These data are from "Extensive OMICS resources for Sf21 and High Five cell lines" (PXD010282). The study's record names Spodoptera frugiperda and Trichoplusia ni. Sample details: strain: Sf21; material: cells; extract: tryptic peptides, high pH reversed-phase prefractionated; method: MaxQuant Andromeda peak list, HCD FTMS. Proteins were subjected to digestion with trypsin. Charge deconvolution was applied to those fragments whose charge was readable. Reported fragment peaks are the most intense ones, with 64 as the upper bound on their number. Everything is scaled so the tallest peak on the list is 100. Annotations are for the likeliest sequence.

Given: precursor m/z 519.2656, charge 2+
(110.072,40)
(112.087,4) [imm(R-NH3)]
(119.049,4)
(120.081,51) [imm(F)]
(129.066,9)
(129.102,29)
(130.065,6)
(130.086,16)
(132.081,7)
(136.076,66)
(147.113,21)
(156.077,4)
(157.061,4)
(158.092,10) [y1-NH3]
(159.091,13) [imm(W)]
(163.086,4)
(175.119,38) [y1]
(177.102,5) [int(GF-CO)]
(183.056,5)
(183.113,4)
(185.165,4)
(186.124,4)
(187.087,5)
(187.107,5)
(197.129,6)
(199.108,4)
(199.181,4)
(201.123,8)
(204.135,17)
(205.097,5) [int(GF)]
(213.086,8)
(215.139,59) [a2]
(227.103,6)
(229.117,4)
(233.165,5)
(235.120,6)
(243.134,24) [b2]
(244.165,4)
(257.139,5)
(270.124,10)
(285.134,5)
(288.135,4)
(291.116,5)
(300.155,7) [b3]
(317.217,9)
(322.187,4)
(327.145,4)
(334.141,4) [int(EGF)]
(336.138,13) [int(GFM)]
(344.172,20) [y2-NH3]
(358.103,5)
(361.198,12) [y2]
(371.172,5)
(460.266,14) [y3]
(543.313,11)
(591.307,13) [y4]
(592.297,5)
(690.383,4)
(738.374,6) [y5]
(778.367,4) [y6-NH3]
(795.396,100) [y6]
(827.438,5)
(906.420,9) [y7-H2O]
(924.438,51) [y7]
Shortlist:
#1 IEGFMVWR | 99%
Modified residues: none; Elemental formula: C49H72N12O11S; Calculated monoisotopic mass: 1036.5164 Da; Matched intensity: 54%; Backbone bonds with an ion: 7 of 7; Protein match: Prostaglandin reductase 1 (LOC118264099, A0A9R0EGE2); Position in protein: 272-279; Species: Spodoptera frugiperda; Observed mass: 1036.517 Da; Residues the ladder does not order: none